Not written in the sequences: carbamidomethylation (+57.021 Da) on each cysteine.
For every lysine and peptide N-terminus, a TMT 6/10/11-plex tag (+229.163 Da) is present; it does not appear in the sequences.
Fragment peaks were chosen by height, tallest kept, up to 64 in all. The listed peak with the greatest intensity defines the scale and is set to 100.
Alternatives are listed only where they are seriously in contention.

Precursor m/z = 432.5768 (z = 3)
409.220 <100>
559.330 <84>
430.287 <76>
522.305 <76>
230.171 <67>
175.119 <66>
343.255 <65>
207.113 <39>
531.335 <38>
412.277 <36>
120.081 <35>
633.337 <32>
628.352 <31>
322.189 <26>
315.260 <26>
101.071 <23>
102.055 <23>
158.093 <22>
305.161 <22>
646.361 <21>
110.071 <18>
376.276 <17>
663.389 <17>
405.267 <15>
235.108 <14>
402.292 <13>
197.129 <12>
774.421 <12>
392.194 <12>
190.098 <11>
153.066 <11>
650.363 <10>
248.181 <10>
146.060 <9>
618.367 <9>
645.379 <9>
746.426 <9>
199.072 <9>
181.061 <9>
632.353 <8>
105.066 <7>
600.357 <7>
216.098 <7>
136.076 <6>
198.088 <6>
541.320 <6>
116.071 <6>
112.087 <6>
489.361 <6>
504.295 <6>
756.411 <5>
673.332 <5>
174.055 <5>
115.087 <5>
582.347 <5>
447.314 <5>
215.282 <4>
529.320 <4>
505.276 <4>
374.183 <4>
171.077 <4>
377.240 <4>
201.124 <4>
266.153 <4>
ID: LSESQLSFR (secure)
PTMs: only the fixed ones
Precursor mass error: +0.1 ppm
Cleavages seen: 8 of 8
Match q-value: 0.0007
Protein match: RNA-binding protein 14 (RBM14, Q96PK6)
Protein's organism: Homo sapiens
Neutral mass: 1294.709 Da
Fragment assignments: {"y1 +R": 175.12, "y2 +F": 322.19, "y3 +S": 409.22, "y4 +L": 522.31, "y5 +Q": 650.36, "b1 +L": 343.26, "b2 +S": 430.29, "b3 +E": 559.33, "b4 +S": 646.36, "b5 +Q": 774.42, "y1-NH3": 158.09, "y2-NH3": 305.16, "y3-NH3": 392.19, "y4-H2O": 504.30, "y4-NH3": 505.28, "y5-H2O": 632.35, "y5-NH3": 633.34, "b2-H2O": 412.28, "b3-H2O": 541.32, "b4-H2O": 628.35, "b5-H2O": 756.41, "a1": 315.26, "a2": 402.29, "a3": 531.34, "a4": 618.37, "a5": 746.43, "internal SQ-H2O": 198.09, "internal LS": 201.12, "internal SF-CO": 207.11, "internal SQ": 216.10, "internal SF": 235.11, "imm(Q)": 101.07, "imm(E)": 102.06, "imm(R-NH3)": 112.09, "imm(F)": 120.08, "intact tag": 230.17}

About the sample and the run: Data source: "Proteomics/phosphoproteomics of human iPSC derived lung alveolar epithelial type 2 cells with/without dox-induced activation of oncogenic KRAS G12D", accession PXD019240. Organism: Homo sapiens. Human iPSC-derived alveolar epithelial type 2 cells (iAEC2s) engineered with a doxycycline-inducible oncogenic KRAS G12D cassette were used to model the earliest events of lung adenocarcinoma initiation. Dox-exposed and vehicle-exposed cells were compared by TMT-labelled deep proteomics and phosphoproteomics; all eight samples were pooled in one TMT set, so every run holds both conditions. Sample details: strain: iPSC line with NKX2-1 GFP and SFTPC tdTomato reporters; material: iPSC-derived alveolar epithelial type 2 cells; genotype: doxycycline-inducible KRAS G12D in AAVS1; extract: whole proteome; tmt mix: doxycycline vs vehicle. The digestion used trypsin. Measured on Q Exactive HF-X. Note that fragments of known charge are reported as if singly charged.